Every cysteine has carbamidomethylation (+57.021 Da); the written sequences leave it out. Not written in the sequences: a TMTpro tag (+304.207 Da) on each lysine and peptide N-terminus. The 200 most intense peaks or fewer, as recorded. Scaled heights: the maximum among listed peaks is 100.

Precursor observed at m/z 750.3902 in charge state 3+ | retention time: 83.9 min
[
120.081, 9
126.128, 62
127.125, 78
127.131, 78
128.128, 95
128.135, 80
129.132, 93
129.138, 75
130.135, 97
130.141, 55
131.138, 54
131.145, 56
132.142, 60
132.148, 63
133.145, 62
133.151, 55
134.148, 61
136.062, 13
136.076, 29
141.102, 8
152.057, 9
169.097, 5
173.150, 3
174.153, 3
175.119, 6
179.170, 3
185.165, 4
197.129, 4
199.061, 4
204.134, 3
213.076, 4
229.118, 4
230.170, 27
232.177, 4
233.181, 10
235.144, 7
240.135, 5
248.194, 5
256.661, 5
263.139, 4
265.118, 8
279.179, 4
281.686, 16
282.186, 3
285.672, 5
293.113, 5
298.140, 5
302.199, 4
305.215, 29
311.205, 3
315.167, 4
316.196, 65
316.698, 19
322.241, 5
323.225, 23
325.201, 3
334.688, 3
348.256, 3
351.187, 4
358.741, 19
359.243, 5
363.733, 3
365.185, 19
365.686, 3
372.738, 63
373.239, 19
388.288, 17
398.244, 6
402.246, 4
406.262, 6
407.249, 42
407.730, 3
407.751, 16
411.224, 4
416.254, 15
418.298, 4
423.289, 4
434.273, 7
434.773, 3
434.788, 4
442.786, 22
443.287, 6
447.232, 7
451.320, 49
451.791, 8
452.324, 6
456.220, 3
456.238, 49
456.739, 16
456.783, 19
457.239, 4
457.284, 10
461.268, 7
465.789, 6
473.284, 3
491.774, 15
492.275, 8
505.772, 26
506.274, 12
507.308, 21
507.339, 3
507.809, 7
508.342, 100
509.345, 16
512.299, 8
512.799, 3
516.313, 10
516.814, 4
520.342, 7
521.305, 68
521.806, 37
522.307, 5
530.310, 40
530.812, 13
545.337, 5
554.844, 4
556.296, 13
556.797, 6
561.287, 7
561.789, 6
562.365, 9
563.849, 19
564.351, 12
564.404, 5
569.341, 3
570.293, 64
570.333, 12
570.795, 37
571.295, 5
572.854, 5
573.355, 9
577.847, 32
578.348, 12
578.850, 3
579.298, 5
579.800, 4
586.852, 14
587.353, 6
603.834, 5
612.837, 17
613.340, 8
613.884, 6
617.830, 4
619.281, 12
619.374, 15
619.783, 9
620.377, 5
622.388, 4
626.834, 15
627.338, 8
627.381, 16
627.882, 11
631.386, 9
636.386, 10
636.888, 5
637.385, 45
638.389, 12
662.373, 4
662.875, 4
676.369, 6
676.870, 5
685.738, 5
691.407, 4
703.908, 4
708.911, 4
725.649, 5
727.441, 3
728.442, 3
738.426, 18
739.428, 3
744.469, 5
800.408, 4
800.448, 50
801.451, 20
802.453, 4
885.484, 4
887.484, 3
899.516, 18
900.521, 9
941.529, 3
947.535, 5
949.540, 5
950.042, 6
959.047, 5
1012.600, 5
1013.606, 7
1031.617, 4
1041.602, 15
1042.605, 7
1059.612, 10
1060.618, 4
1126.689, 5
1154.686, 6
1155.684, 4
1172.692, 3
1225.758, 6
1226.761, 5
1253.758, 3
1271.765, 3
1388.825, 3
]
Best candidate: TRS(ph)LS(ph)VEIVYEGK (very strong, 99%)
Theoretical neutral mass: 2248.1403 Da; Explained intensity: 65%; Bonds covered: 9 of 12; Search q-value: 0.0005; From protein: E3 ubiquitin-protein ligase Topors (Topors, Q80Z37); Taxon: Mus musculus
Matched peaks:
tag reporter: 126.13
tag reporter: 127.13
tag reporter: 127.13
tag reporter: 128.13
tag reporter: 128.14
tag reporter: 129.13
tag reporter: 129.14
tag reporter: 130.14
tag reporter: 130.14
tag reporter: 131.14
tag reporter: 131.15
tag reporter: 132.14
tag reporter: 132.15
tag reporter: 133.15
tag reporter: 133.15
tag reporter: 134.15
imm. Y: 136.08
int VE: 229.12
int VY-CO: 235.14
int VY: 263.14
int YE-CO: 265.12
b2++: 281.69
b2++ isotope: 282.19
int YE: 293.11
tag ion: 305.22
b3-H3PO4++: 316.20
b3-H3PO4++ isotope: 316.70
b3++: 365.19
b3++ isotope: 365.69
b4-H3PO4++: 372.74
b4-H3PO4++ isotope: 373.24
b1+: 406.26
y1+: 451.32
y1+ isotope: 452.32
b5-H3PO4++: 456.24
b5-H3PO4++ isotope: 456.74
b5-H3PO4++ 2nd isotope: 457.24
b6-H3PO4++: 505.77
b6-H3PO4++ isotope: 506.27
y2+: 508.34
y2+ isotope: 509.35
b2-NH3+: 545.34
b2+: 562.37
b7-H3PO4++: 570.29
b7-H3PO4++ isotope: 570.80
b7-H3PO4++ 2nd isotope: 571.30
b7++: 619.28
y3-H2O+: 619.37
b7++ isotope: 619.78
y3-H2O+ isotope: 620.38
b8-H3PO4++: 626.83
b8-H3PO4++ isotope: 627.34
b3-H3PO4+: 631.39
y3+: 637.39
y3+ isotope: 638.39
b9-H3PO4++: 676.37
b9-H3PO4++ isotope: 676.87
b4-H3PO4+: 744.47
y4+: 800.45
y4+ isotope: 801.45
y4+ 2nd isotope: 802.45
y5+: 899.52
y5+ isotope: 900.52
y6+: 1012.60

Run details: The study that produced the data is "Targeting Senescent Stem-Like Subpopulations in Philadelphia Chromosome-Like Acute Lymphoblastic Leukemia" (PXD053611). Species: Mus musculus. Protease used: trypsin. MS/MS on Q Exactive HF, fragmentation by HCD.